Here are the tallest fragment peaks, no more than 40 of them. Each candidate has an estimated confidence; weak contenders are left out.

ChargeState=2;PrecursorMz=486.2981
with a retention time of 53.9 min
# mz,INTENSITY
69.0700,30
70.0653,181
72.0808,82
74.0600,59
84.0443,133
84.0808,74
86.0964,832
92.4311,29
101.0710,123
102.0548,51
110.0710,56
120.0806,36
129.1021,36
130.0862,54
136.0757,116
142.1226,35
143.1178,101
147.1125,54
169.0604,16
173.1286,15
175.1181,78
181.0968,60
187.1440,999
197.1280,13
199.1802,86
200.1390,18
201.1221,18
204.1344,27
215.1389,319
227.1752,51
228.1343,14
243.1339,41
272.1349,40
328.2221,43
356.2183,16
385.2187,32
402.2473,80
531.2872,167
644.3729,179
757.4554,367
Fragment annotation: y1 +R 175.1181; y3 +LN 402.2473; y4 +E 531.2872; y5 +L 644.3729; y6 +L 757.4554; b2 +TI 215.1389; b3 +L 328.2221; y2-NH3 272.1349; y3-NH3 385.2187; b2-H2O 197.1280; a1 74.0600; a2 187.1440; int(IL-CO) 199.1802; int(LN-CO) 200.1390; int(IL) 227.1752; int(LN) 228.1343; int(LE) 243.1339; int(LLE) 356.2183; imm. E-H2O 84.0443; imm. L/I 86.0964; imm. E 102.0548
Rank 1: TILLELNR
P(correct): 99%
Other possibilities: none close
Mass error: +0.5 ppm; Share of listed intensity explained: 76%; Bond coverage: 5 of 7; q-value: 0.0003; Source protein: NADH-quinone oxidoreductase subunit D (nuoD, O25853); Protein positions: 116-123; Protein's organism: Helicobacter pylori; Measured neutral mass: 970.582 Da; Order not shown by the fragments: T1-I2, L6-N7

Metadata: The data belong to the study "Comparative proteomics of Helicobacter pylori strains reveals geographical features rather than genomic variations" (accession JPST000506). Conditions of this sample: organism: Helicobacter pylori. Protein digestion was performed with trypsin.